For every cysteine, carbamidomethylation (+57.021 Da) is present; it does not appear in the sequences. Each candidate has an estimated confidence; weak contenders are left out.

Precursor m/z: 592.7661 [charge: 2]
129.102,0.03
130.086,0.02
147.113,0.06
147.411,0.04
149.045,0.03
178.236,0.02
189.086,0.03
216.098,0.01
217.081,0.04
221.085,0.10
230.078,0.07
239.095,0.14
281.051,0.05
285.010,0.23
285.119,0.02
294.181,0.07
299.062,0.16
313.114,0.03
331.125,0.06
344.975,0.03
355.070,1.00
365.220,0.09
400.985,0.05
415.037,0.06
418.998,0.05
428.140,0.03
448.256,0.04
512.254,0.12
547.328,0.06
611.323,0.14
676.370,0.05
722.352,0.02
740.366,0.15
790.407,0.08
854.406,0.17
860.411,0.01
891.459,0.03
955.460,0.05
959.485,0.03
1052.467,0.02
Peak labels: 129.102 -> y1-H2O | 130.086 -> y1-NH3 | 147.113 -> y1 | 230.078 -> b3 | 294.181 -> y2 | 313.114 -> b4-H2O | 331.125 -> b4 | 365.220 -> y3 | 428.140 -> b5-NH3 | 448.256 -> y4-CH4SO | 512.254 -> y4 | 547.328 -> y5-CH4SO | 611.323 -> y5 | 676.370 -> y6-CH4SO | 722.352 -> y6-H2O | 740.366 -> y6 | 790.407 -> y7-CH4SO | 854.406 -> y7 | 891.459 -> y8-CH4SO | 955.460 -> y8 | 1052.467 -> y9-H2O
Likeliest peptide: GGDTNEVM[+15.9949]AFK
How sure: 0.99
Lower-ranked matches: nothing close
Chemical formula: C49H77N13O19S
Matched intensity: 40%
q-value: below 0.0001
Order not fixed by the main ion series: G1-D3

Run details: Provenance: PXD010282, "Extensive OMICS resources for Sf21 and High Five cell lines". Organisms in this study: Spodoptera frugiperda and Trichoplusia ni. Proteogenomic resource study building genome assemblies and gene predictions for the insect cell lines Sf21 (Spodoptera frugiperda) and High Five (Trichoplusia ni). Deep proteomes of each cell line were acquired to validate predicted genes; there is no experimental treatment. Recorded for this sample: strain: High Five; material: cells; extract: tryptic peptides, high pH reversed-phase prefractionated; method: MaxQuant Andromeda peak list, HCD FTMS. Cleaved with trypsin. Where isotope peaks gave a fragment's charge, it was converted to its singly charged m/z.